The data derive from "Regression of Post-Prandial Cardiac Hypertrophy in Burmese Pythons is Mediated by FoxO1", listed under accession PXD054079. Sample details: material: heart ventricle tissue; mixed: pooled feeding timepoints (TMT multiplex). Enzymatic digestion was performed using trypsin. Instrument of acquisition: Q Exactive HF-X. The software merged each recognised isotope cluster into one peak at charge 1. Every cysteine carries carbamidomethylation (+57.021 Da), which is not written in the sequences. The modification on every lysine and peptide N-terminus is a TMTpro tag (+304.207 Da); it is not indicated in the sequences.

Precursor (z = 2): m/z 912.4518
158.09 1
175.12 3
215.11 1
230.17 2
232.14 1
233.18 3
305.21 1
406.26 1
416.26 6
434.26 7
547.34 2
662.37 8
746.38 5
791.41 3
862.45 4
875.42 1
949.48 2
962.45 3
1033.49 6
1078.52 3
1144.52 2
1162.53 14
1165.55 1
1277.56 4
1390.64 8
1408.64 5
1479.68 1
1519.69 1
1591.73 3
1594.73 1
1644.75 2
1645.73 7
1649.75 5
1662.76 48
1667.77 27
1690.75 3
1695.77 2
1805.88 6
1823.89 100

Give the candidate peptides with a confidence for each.
ELDEASESNEALGR (prob. 99%)

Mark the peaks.
p (1823.89), y11 (1162.53), y13 (1390.64), b3 (662.37), b1 (434.26), y10 (1033.49), y4 (416.26), y7 (746.38), b10 (1408.64), y12 (1277.56), b5 (862.45), b4 (791.41), y1 (175.12), y9 (962.45), b7 (1078.52), b2 (547.34), y11-H2O (1144.52), b6 (949.48), y2 (232.14), y8 (875.42), a1 (406.26), b8 (1165.55), b11 (1479.68), tag ion (305.21), y2-NH3 (215.11), y1-NH3 (158.09)

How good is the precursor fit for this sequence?
The computed m/z is 912.4507; the error is therefore +1.2 ppm.